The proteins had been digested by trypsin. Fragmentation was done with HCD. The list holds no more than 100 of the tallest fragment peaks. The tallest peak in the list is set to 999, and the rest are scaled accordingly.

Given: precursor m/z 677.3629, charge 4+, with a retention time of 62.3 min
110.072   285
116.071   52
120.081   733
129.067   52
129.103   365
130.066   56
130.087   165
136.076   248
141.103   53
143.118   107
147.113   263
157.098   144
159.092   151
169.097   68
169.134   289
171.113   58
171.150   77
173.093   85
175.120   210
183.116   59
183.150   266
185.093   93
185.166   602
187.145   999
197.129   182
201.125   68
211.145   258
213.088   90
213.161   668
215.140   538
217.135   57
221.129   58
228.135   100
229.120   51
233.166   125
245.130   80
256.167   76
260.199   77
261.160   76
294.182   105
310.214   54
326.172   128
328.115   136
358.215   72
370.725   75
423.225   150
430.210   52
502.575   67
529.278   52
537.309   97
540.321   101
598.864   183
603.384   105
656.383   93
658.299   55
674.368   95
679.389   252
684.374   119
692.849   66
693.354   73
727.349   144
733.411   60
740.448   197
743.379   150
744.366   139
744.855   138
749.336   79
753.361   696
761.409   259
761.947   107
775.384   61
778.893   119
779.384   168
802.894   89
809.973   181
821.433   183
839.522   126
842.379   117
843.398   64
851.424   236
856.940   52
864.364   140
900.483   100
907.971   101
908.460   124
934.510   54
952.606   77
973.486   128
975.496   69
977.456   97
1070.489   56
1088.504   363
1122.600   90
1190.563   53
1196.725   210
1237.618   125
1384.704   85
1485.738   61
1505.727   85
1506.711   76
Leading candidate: SSFRPVSPDDPPLDPFLVHTLTIR
Posterior probability: 0.90
Alternative assignments: nothing close
Chemical formula: C124H192N32O36
Calculated monoisotopic mass: 2705.4177 Da
Precursor mass error: +1.8 ppm
Intensity explained: 28%
Bond coverage: 11 of 23
Measured neutral mass: 2705.422 Da
Order taken from the database: S1-V6, P8-D9, P11-L13, P15-F16, T20-I23
Ion assignments: 120.081 [imm F]; 1088.504 [b10+]; 110.072 [imm H]; 761.409 [b7+]; 1196.725 [y10+]; 175.120 [y1+]; 740.448 [y6+]; 598.864 [y10++]; 809.973 [y14++]; 743.379 [b7-H2O+]; 423.225 [int. DPPL]; 744.366 [b7-NH3+]; 328.115 [int. PDD]; 326.172 [int. PLD]; 973.486 [b9+]; 839.522 [y7+]; 603.384 [y5+]; 540.321 [y14+++]; 674.368 [b6+]; 656.383 [y11++]; 952.606 [y8+]; 370.725 [y6++]; 358.215 [int. PFL]; 975.496 [b18-NH3++]; 733.411 [a7+]; 1070.489 [b10-H2O+]